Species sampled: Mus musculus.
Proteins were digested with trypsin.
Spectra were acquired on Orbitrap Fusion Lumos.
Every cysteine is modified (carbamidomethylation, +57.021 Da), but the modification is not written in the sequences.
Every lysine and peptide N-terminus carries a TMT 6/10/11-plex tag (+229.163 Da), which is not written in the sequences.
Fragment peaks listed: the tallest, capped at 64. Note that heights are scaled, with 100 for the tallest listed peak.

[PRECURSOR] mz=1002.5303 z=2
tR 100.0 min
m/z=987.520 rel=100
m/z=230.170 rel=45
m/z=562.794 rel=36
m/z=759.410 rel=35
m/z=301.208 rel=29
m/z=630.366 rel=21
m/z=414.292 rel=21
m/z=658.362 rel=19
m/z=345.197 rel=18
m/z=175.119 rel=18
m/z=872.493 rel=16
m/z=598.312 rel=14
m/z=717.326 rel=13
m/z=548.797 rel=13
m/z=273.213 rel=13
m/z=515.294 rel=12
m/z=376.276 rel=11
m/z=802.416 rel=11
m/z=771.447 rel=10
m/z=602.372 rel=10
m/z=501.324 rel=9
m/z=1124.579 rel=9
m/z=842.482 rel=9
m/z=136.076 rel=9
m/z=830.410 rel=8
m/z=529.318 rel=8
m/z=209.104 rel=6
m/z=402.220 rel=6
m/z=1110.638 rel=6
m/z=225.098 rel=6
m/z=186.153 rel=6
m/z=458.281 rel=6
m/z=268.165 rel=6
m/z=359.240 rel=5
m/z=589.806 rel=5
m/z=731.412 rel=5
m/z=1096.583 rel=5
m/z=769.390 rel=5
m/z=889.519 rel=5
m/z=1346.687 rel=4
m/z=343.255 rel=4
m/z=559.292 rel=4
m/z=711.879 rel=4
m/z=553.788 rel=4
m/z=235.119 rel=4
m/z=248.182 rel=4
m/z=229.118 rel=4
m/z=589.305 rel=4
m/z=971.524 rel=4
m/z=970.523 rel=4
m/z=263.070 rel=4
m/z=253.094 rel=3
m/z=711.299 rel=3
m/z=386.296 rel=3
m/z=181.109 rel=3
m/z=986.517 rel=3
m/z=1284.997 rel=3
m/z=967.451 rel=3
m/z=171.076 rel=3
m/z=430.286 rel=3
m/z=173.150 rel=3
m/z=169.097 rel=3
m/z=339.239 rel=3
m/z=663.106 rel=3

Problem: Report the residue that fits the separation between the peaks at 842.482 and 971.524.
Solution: The residue matching the gap of 129.042 is glutamate (E), residue mass 129.043.

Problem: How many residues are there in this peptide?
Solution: Residue count: 17.

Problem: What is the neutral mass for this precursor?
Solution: 2003.046 Da, which is the difference m/z − 1.00728 multiplied by 2.

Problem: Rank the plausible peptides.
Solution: DLAELAEQSSTAAELAR
Conf.: high

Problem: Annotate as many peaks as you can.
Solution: 230.170 whole tag | 630.366 a4 | 658.362 b4 | 345.197 b1 | 175.119 y1 | 771.447 b5 | 501.324 a3 | 842.482 b6 | 529.318 b3 | 458.281 b2 | 359.240 y3 | 1346.687 y13 | 971.524 b7 | 430.286 a2